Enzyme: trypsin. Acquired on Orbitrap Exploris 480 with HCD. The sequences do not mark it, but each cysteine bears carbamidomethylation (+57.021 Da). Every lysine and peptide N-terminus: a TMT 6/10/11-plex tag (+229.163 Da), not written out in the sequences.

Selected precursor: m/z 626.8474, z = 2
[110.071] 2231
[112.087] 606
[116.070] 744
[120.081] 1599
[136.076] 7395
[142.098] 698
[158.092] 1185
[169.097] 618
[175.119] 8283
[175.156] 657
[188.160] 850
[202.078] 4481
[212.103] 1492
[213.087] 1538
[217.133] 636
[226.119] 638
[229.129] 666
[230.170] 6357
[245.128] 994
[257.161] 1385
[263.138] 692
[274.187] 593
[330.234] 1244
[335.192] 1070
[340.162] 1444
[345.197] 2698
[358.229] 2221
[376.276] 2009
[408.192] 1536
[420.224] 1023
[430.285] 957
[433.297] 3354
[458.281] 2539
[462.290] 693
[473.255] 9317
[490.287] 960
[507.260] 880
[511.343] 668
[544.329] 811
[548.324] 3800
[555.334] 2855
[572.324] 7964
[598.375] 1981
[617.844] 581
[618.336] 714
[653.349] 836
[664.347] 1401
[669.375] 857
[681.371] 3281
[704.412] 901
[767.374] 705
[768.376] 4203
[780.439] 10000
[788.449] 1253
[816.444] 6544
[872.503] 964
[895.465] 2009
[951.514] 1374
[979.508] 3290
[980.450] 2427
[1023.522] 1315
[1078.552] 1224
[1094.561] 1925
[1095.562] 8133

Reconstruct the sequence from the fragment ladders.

The neutral mass calculated from the precursor m/z 626.8474 and charge 2+ is 1251.680 Da.

y-ion series, C-terminus onward, starting at 19.018 (water plus a proton):
y1 175.119: +156.101 = R
y2 274.187: +99.068 = V
y(n) 681.371: +407.184 = an unresolved gap
y(n) 780.439: +99.068 = V
y(n) 895.465: +115.026 = D
Spacing between the final y ion and MH+: 357.22 = Q with the terminal +229.16

The b-ion series, read from the N-terminus, with a start of 1.007 (one proton):
b1 358.229: +357.222 = Q with the terminal +229.16
b2 473.255: +115.026 = D
b3 572.324: +99.069 = V
b4 669.375: +97.051 = P
b5 816.444: +147.069 = F
b6 979.508: +163.064 = Y
MH+ less water exceeds the last b ion by 255.17, corresponding to maybe R + V; order not shown

The sequence assigned to this spectrum is QDVPFYVR, and its computed mass is 1251.681 Da.

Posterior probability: 99%
Annotated peaks:
y1 175.119
y2 274.187
y5 681.371
y6 780.439
y7 895.465
b1 358.229
b2 473.255
b3 572.324
b4 669.375
b5 816.444
b6 979.508
y1-NH3 158.092
y2-NH3 257.161
y3-NH3 420.224
y5-NH3 664.347
a1 330.234
a3 544.329
a5 788.449
a6 951.514
precursor-H2O^2 617.844
precursor-NH3^2 618.336
internal-PF-CO 217.133
internal-PF 245.128
internal-YV 263.138
internal-PFY 408.192
internal-VPFY 507.260
R-NH3 immonium 112.087
F immonium 120.081
Y immonium 136.076
whole tag 230.170